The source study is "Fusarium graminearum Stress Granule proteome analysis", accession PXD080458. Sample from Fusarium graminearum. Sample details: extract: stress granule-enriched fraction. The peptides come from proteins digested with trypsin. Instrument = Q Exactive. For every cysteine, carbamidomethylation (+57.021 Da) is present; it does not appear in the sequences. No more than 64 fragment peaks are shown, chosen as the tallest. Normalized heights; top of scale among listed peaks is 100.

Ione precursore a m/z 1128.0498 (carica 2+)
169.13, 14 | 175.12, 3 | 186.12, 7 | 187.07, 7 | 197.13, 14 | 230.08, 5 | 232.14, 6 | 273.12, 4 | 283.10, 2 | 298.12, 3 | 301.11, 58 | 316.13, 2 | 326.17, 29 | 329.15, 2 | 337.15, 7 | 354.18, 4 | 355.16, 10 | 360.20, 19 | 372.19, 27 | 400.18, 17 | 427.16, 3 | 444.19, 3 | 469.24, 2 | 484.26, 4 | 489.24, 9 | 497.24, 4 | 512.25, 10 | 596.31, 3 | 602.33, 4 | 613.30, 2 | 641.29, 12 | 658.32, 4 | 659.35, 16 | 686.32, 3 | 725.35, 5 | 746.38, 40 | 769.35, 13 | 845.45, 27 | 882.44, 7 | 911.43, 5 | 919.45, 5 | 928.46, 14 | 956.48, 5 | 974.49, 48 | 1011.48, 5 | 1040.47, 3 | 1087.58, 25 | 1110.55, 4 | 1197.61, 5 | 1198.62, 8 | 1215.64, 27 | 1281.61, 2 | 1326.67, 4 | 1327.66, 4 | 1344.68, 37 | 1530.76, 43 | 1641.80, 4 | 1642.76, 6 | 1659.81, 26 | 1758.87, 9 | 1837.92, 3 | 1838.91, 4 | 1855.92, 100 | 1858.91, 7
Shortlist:
#1 ADNVPVEWEQIEVSGLEGAGR 99%
PTMs: none; Theoretical neutral mass: 2254.0866 Da; Precursor error: -0.7 ppm; Cleavages seen: 18 of 20; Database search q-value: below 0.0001
Peak identities: y1 = 175.12 | y2 = 232.14 | y4 = 360.20 | y5 = 489.24 | y6 = 602.33 | y7 = 659.35 | y8 = 746.38 | y9 = 845.45 | y10 = 974.49 | y11 = 1087.58 | y12 = 1215.64 | y13 = 1344.68 | y14 = 1530.76 | y15 = 1659.81 | y16 = 1758.87 | y17 = 1855.92 | y17^2 = 928.46 | b2 = 187.07 | b3 = 301.11 | b4 = 400.18 | b5 = 497.24 | b6 = 596.31 | b7 = 725.35 | b8 = 911.43 | b9 = 1040.47 | b11 = 1281.61 | y10-H2O = 956.48 | y12-NH3 = 1198.62 | y13-H2O = 1326.67 | y13-NH3 = 1327.66 | y15-H2O = 1641.80 | y15-NH3 = 1642.76 | y17-H2O = 1837.92 | y17-NH3 = 1838.91 | y17-H2O^2 = 919.45 | b3-H2O = 283.10 | a3 = 273.12 | a4 = 372.19 | a5 = 469.24 | int VP-CO = 169.13 | int VP = 197.13 | int DN = 230.08 | int EW-H2O = 298.12 | int EW = 316.13 | int PVE = 326.17 | int DNV = 329.15 | int WEQ = 444.19 | int PVEW = 512.25 | int PVEWE = 641.29 | int PVEWEQ = 769.35